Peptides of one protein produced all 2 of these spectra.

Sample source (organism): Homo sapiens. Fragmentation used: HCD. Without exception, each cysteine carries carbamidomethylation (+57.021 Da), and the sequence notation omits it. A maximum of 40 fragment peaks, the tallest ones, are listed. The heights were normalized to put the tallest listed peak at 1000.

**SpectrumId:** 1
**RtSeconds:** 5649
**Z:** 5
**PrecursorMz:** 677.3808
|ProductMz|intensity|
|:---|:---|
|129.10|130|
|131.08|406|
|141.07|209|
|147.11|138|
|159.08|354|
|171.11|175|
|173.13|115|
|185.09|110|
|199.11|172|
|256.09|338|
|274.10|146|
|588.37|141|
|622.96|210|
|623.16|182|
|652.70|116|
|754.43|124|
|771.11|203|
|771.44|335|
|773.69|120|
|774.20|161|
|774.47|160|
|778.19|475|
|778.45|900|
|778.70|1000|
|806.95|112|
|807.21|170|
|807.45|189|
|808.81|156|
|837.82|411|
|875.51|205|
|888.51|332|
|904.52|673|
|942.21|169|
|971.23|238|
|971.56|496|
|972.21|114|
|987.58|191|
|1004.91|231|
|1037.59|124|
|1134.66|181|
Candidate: ASDPTSISLSLLDKHSQIINKFVNSVINTLK - 99%
Fragment assignments:
  904.52 y24+++
  971.56 y26+++ iso1
  837.82 y22+++
  131.08 a2+
  159.08 b2+
  256.09 b3-H2O+
  771.44 y20+++ iso1
  888.51 y8+
  971.23 y26+++
  1004.91 y27+++
  141.07 b2-H2O+
  875.51 y23+++
  771.11 y20+++
  987.58 y9+
  1134.66 y10+
  171.11 internal PT-CO
  199.11 internal PT
  942.21 y25+++
  774.47 y7+
  808.81 y21+++
  274.10 b3+
  588.37 y5+
  147.11 y1+
  129.10 y1-H2O+

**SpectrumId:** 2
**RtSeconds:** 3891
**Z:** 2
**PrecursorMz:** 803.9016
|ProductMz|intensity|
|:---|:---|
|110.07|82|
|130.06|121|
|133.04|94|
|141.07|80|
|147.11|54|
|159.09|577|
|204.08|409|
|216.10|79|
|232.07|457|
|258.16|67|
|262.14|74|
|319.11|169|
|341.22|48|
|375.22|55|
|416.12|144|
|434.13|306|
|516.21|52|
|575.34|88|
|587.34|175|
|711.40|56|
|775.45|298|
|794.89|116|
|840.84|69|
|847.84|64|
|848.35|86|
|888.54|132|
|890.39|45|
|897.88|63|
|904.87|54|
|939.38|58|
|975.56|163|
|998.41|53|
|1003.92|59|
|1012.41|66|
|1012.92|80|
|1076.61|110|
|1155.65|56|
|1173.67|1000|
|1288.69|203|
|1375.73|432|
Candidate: CASDPTSISLSLLDK - 99%
Fragment assignments:
  1173.67 y11+
  232.07 b2+
  1375.73 y13+
  204.08 a2+
  434.13 b4+
  775.45 y7+
  1288.69 y12+
  587.34 y11++
  319.11 b3+
  416.12 b4-H2O+
  888.54 y8+
  794.89 precursor-H2O++
  1076.61 y10+
  133.04 a1+
  575.34 y5+
  262.14 y2+
  1155.65 y11-H2O+
  375.22 y3+
  147.11 y1+

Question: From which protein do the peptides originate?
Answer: BPI fold-containing family A member 2 (BPIFA2, Q96DR5).

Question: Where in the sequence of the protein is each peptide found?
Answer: CASDPTSISLSLLDK (174-188), ASDPTSISLSLLDKHSQIINKFVNSVINTLK (175-205).

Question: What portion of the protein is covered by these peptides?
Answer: Covered: 32 of 249 residues = 13%.